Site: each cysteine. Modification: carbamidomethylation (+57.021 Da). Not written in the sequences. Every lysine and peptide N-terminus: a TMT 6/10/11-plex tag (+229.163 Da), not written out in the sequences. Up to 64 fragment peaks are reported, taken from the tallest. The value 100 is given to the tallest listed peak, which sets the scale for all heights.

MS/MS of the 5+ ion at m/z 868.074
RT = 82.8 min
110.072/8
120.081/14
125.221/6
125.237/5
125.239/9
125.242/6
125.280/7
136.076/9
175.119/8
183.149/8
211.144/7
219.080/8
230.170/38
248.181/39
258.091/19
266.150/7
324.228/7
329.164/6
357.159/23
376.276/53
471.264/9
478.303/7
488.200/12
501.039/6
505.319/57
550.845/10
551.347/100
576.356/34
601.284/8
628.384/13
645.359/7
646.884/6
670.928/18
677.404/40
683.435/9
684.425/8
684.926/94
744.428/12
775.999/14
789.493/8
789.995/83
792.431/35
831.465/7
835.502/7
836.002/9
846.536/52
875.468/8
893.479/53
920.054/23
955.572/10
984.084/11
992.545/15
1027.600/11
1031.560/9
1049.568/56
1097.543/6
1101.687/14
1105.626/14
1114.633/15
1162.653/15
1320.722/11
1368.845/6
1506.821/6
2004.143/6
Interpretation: MNVAVKPGLPILM(ox)AGSSSPCVMLSVSAIGVTDTAEK as its M+2 isotope
ID confidence: near certain
Modifications: oxidation on M13
Elemental formula: C180[13C]12H328N43[15N]3O57S4
Calculated mass: 4333.3378 Da
Backbone bonds with an ion: 23 of 35
Protein match: D-dopachrome decarboxylase (ddt, A0A8C4ZP67)
Peak labels:
ion	m/z
y1 +K	376.276
y2 +E	505.319
y3 +A	576.356
y4 +T	677.404
y5 +D	792.431
y6 +T	893.479
y7 +V	992.545
y8 +G	1049.568
y9 +I	1162.653
y11 +SA	1320.722
y13 +SV	1506.821
b4	645.359
b5 +V	744.428
b6 +K	1101.687
b6++	551.347
b8++ +PG	628.384
b9 +L	1368.845
b9++	684.926
b11++ +PI	789.995
b12++ +L	846.536
b13++ +M(ox)	920.054
b14++ +A	955.572
b15++ +G	984.084
b16++ +S	1027.600
b18++ +SS	1114.633
y6-H2O	875.468
y8-H2O	1031.560
b18-H2O++	1105.626
int(LP-CO)	183.149
int(LP)	211.144
int(M(ox)A)	219.080
int(PC)	258.091
int(LPI)	324.228
int(PCV)	357.159
int(PILM(ox))	471.264
int(PGLPI)	478.303
int(PCVM)	488.200
int(PCVML)	601.284
intact tag	230.170

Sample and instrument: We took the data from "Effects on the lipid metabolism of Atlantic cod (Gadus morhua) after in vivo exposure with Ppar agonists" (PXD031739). Biological source: Gadus morhua. Sample details: material: liver. For digestion, trypsin was used. Mass spectrometer: Q Exactive. Fragmentation method: HCD.